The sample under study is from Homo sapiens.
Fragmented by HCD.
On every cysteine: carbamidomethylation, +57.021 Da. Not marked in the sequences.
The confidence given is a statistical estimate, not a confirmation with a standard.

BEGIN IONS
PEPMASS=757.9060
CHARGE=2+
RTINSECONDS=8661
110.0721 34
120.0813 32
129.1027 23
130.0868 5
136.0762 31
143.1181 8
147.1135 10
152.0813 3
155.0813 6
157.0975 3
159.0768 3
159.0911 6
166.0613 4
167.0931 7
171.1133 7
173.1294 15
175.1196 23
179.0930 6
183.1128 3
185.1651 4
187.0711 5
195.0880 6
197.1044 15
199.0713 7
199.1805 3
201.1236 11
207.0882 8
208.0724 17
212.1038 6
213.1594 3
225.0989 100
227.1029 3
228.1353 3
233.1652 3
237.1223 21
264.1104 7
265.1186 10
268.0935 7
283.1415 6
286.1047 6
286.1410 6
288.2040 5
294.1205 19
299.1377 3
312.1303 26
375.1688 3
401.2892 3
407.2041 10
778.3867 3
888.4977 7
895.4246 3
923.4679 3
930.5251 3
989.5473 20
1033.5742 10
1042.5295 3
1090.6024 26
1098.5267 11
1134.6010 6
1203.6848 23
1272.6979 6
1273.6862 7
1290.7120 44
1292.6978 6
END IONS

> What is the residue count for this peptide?
Residues: 13.

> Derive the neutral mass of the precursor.
Applying (m/z − 1.00728) × 2 yields 1513.797 Da.

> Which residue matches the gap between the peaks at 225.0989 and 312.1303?
The gap amounts to 87.0314; the matching residue is serine (S) at residue mass 87.0320.

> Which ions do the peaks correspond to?
175.1196 y(1), 288.2040 y(2), 401.2892 y(3), 888.4977 y(7), 989.5473 y(8), 1090.6024 y(9), 1203.6848 y(10), 1290.7120 y(11), 225.0989 b(2), 312.1303 b(3), 1272.6979 y(11)-H2O, 1273.6862 y(11)-NH3, 207.0882 b(2)-H2O, 294.1205 b(3)-H2O, 407.2041 b(4)-H2O, 197.1044 a(2), 173.1294 internal SL-CO, 183.1128 internal SL-H2O, 201.1236 internal SL, 228.1353 internal NI, 110.0721 H immonium

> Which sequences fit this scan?
SHSLTTNIMEILR
How sure: 99%